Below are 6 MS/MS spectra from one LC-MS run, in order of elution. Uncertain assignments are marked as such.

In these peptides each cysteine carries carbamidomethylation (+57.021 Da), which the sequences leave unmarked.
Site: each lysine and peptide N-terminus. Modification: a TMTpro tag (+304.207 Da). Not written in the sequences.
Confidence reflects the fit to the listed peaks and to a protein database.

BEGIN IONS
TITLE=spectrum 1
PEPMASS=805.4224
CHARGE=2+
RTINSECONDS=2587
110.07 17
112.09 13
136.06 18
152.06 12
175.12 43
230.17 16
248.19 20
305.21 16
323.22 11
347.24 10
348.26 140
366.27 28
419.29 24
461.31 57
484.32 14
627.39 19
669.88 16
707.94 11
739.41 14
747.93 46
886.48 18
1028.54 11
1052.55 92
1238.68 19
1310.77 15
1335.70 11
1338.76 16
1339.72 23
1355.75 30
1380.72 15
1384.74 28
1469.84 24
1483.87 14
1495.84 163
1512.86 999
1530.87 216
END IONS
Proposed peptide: RPS(ph)EGSQPLVR [leaning]; else RPSEGS(ph)QPLVR [doubtful]
Too few site-determining ions to place the modification firmly.
Neutral mass: 1608.830 Da
Fragment ions, assuming the first:
112.09: Imm-R-NH3
175.12: y1
305.21: tag ion
461.31: b1
484.32: y4
627.39: b3-H3PO4
739.41: y7-NH3
1028.54: b7-H3PO4
1238.68: b9-H3PO4

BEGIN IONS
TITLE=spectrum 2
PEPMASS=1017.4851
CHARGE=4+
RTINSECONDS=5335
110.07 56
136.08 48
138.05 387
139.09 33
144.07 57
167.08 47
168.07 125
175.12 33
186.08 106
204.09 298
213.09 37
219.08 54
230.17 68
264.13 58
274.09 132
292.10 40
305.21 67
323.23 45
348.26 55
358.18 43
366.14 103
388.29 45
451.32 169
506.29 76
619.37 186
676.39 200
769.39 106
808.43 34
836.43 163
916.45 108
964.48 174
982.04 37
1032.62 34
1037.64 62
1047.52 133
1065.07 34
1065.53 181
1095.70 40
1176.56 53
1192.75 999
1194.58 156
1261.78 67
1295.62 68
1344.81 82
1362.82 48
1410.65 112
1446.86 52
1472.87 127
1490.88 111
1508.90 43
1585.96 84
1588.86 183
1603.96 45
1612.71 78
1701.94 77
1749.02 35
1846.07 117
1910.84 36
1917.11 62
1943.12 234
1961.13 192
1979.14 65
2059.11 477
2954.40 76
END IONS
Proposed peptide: GGSLGCQTETDSDTQS(ph)PPYLGATS(ph)PPKDK [fairly confident]; else GGSLGCQTETDSDT(ph)QSPPYLGATS(ph)PPKDK [doubtful]
Too few site-determining ions to place the modification firmly.
Theoretical neutral mass: 4065.9101 Da | Precursor mass error: +0.3 ppm | Source protein: Protein piccolo (Pclo, Q9JKS6) | Protein's organism: Rattus norvegicus | Neutral mass: 4065.911 Da
Fragment ions, assuming the first:
136.08: Imm-Y
305.21: tag ion
358.18: int. PPY
451.32: y1
506.29: b3
619.37: b4
676.39: b5
808.43: a6
836.43: b6
964.48: b7
1047.52: b8-H2O
1065.53: b8
1095.70: y4
1176.56: b9-H2O
1192.75: y5
1194.58: b9
1261.78: y6-H3PO4
1295.62: b10
1362.82: y7-H3PO4
1410.65: b11
1490.88: y9-H3PO4
1588.86: y9
1603.96: y10-H3PO4
1612.71: b13
1701.94: y10
1910.84: b16-H3PO4
1961.13: y13-H3PO4
2059.11: y13

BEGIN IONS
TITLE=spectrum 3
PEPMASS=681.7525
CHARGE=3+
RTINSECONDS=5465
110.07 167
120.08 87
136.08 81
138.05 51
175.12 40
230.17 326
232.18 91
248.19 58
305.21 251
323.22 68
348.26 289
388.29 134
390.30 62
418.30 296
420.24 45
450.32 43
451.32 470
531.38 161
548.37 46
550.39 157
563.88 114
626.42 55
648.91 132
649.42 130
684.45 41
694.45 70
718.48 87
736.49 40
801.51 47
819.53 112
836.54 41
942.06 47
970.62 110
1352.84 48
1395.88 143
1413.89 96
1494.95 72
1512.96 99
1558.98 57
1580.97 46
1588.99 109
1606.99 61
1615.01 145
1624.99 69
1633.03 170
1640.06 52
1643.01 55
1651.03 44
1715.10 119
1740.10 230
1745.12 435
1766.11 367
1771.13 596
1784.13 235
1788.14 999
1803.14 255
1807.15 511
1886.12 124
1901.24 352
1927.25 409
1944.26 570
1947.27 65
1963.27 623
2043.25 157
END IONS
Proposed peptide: LLYKTS(ph)VVK [tentative]; else LLYKT(ph)SVVK [tentative]
Too few site-determining ions to place the modification firmly.
Source protein: Sphingomyelin phosphodiesterase 3 (Smpd3, O35049) | Protein's organism: Rattus norvegicus | Neutral mass: 2042.236 Da
Fragment ions, assuming the first:
136.08: Imm-Y
305.21: tag ion
390.30: a1
418.30: b1
451.32: y1
531.38: b2
550.39: y2
563.88: b4++
626.42: y6-H3PO4++
648.91: b6-H3PO4++
694.45: b3
718.48: y4-H3PO4
819.53: y5-H3PO4
1395.88: b7-H3PO4
1494.95: b8-H3PO4
2043.25: prec

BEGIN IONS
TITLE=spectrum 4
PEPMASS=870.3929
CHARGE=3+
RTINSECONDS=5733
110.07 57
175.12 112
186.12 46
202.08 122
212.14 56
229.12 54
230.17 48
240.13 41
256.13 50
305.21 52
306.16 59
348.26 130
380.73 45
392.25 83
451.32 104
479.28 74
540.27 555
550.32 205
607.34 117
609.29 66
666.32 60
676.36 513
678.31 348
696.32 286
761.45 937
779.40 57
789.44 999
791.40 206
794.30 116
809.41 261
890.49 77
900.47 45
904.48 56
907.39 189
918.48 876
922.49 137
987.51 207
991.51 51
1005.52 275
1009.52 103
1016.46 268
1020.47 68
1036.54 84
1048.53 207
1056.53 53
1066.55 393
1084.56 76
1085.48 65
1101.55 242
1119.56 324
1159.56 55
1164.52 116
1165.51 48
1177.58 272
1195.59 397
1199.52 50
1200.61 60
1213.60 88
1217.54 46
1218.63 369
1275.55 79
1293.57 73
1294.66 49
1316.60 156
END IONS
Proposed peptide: SSAGS(ph)LESNVEGSIISS(ph)PHMR [confident]
Theoretical neutral mass: 2608.1566 Da | Precursor mass error: +0.1 ppm | Source protein: IQ motif and Sec7 domain ArfGEF 1 (Iqsec1, A0ABK0M7V6) | Protein's organism: Rattus norvegicus | Neutral mass: 2608.157 Da
Fragment ions:
110.07: Imm-H
175.12: y1
202.08: int. SN
229.12: int. VE
305.21: tag ion
306.16: y2
392.25: b1
479.28: b2
540.27: y4
550.32: b3
607.34: b4
609.29: y5-H3PO4
676.36: b5-H3PO4
696.32: y6-H3PO4
789.44: b6-H3PO4
794.30: y6
809.41: y7-H3PO4
907.39: y7
918.48: b7-H3PO4
922.49: y8-H3PO4
1005.52: b8-H3PO4
1009.52: y9-H3PO4
1016.46: b7
1020.47: y8
1066.55: y10-H3PO4
1085.48: b8-H2O
1119.56: b9-H3PO4
1164.52: y10
1195.59: y11-H3PO4
1199.52: b9-H2O
1217.54: b9
1218.63: b10-H3PO4
1275.55: y11-H2O
1293.57: y11
1294.66: y12-H3PO4
1316.60: b10

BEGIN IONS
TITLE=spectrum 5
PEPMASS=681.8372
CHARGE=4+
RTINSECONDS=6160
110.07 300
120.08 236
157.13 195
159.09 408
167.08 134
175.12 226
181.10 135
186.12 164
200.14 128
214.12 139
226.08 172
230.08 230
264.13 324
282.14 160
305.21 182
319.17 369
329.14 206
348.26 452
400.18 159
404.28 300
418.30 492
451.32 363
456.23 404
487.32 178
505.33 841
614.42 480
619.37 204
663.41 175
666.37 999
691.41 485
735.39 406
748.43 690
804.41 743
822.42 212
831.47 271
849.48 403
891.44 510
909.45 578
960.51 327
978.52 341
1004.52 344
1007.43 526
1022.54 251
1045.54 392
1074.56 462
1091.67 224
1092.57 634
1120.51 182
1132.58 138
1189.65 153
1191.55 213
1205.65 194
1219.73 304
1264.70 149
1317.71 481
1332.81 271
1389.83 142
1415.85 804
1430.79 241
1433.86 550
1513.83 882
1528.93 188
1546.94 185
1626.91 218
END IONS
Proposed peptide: LSWGTENLDNVALSSS(ph)PIHSGR [confident]
Theoretical neutral mass: 2723.3241 Da | Precursor mass error: -1.6 ppm | Source protein: Ankyrin 2 (Ank2, F1M9N9) | Protein's organism: Rattus norvegicus | Neutral mass: 2723.320 Da
Fragment ions:
110.07: Imm-H
159.09: Imm-W
175.12: y1
186.12: int. NV-CO
214.12: int. NV
230.08: int. DN
305.21: tag ion
319.17: y3
329.14: int. DNV
400.18: int. DNVA
418.30: b1
456.23: y4
487.32: b2-H2O
505.33: b2
663.41: a3
666.37: y6
691.41: b3
735.39: y7-H3PO4
748.43: b4
822.42: y8-H3PO4
831.47: b5-H2O
849.48: b5
909.45: y9-H3PO4
960.51: b6-H2O
978.52: b6
1007.43: y9
1022.54: y10-H3PO4
1074.56: b7-H2O
1092.57: b7
1120.51: y10
1191.55: y11
1205.65: b8

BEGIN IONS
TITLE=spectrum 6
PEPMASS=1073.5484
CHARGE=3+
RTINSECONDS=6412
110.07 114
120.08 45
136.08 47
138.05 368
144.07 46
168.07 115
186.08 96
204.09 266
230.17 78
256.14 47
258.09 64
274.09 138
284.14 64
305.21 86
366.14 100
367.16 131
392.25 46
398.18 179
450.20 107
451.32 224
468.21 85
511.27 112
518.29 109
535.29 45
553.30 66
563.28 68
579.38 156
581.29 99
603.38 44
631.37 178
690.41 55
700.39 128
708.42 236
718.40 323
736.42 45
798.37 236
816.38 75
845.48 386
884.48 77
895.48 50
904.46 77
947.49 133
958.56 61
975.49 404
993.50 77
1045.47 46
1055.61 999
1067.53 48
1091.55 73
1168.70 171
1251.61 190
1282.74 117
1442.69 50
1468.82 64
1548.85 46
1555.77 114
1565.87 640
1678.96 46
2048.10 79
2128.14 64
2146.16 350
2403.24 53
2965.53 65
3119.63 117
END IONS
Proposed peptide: SGS(ph)LSPCPPGDTLPWNLPLHEQK [fairly confident]; else SGSLS(ph)PCPPGDTLPWNLPLHEQK [doubtful]
Too few site-determining ions to place the modification firmly.
Theoretical neutral mass: 3217.6128 Da | Precursor mass error: +3.3 ppm | Source protein: Microtubule-actin cross-linking factor 1 (Macf1, D3ZHV2) | Protein's organism: Rattus norvegicus | Neutral mass: 3217.623 Da
Fragment ions, assuming the first:
110.07: Imm-H
256.14: int. PW-CO
258.09: int. PC
284.14: int. PW
305.21: tag ion
367.16: int. PPGD
392.25: b1
398.18: int. PWN
451.32: y1
468.21: int. PPGDT
511.27: int. LPWN
518.29: b3-H3PO4
579.38: y2
581.29: int. PPGDTL
631.37: b4-H3PO4
690.41: y3-H2O
708.42: y3
718.40: b5-H3PO4
798.37: b5-H2O
816.38: b5
845.48: y4
958.56: y5
975.49: b7-H3PO4
1055.61: y6
1168.70: y7
1282.74: y8
1442.69: b12-H3PO4
1468.82: y9
1548.85: y10-NH3
1555.77: b13-H3PO4
1565.87: y10
1678.96: y11
2128.14: y16-H2O
2146.16: y16
2403.24: y18

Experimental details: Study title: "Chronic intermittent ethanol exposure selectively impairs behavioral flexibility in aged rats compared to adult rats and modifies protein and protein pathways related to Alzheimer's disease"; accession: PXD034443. Sample origin: Rattus norvegicus. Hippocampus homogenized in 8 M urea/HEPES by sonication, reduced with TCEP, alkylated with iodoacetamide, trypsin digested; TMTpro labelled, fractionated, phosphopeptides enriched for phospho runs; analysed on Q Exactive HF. Sample conditions: material: hippocampus; time: aged (70 weeks old at start); extract: phosphopeptide enrichment; tmt mix: ethanol gavage and water gavage rats; fraction: 5. Enzymatic digestion was performed using trypsin. Acquisition instrument: Q Exactive HF.